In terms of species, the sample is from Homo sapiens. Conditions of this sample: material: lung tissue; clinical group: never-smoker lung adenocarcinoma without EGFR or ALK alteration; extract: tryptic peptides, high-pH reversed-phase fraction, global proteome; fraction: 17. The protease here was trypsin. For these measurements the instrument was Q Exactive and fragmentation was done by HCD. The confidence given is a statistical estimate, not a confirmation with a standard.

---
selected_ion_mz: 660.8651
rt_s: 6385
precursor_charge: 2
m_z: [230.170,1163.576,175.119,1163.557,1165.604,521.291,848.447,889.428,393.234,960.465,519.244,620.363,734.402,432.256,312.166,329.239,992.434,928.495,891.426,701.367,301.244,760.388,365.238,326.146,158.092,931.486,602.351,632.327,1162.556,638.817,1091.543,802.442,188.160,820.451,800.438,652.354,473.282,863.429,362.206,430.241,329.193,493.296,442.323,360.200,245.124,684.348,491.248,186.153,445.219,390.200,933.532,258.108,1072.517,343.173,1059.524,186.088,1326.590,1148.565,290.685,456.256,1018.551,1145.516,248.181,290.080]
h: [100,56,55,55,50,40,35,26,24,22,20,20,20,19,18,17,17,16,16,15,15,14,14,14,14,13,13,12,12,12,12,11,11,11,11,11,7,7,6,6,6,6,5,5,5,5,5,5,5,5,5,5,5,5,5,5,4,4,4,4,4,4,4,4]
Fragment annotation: 158.09 y1-NH3; 175.12 y1; 230.17 cleaved tag; 343.17 y3-NH3; 360.20 y3; 365.24 a1; 393.23 b1; 456.26 y4-NH3; 473.28 y4; 493.30 a2; 521.29 b2; 602.35 b3-H2O; 620.36 b3; 652.35 prec-NH3^2; 684.35 y6-NH3; 701.37 y6; 734.40 b4; 800.44 y7; 820.45 a5; 848.45 b5; 928.50 y8; 1018.55 b7
Shortlist:
1. [TMT6plex]-YQVNNLGQR 0.99
Modifications: a TMT 6/10/11-plex tag on the N-terminus | Calculated mass: 1319.7149 Da | Precursor mass error: +0.6 ppm | Matched intensity: 44% | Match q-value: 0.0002 | From protein: Integrin alpha-X (ITGAX, P20702) | Location: 955-963 | Precursor neutral mass: 1319.716 Da